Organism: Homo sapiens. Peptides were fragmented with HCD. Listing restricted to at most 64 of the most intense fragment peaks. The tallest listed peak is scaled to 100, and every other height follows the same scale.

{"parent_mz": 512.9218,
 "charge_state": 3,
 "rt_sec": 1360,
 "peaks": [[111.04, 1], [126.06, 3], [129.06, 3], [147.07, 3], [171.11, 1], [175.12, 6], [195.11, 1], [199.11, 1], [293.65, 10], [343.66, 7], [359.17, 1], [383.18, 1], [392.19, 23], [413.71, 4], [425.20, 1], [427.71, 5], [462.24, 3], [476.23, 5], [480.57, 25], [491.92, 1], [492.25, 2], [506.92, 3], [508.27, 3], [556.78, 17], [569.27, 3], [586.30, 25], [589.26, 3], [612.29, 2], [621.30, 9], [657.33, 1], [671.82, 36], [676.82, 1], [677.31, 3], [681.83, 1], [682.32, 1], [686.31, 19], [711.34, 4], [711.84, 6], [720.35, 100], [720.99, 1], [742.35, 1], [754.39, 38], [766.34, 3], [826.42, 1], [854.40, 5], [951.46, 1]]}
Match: PPTESRDPAPGQER
Estimated confidence: secure
Precursor mass error: +7.0 ppm; Intensity explained: 87%; Bonds covered: 7 of 13; Organism: Homo sapiens; Precursor neutral mass: 1535.744 Da
Explained peaks:
y1	175.12
y5	586.30
y5++	293.65
y7	754.39
y10++	556.78
y11++	621.30
y12++	671.82
y13++	720.35
y13+++	480.57
b2	195.11
b4	425.20
b7++	392.19
b9	951.46
b9++	476.23
b13++	681.83
y5-NH3	569.27
y11-H2O++	612.29
y13-H2O++	711.34
y13-NH3++	711.84
b7-NH3	766.34
b7-H2O++	383.18
prec-H2O+++	506.92
int PT-CO	171.11
int PT	199.11
int SRD	359.17
int PTESRD	686.31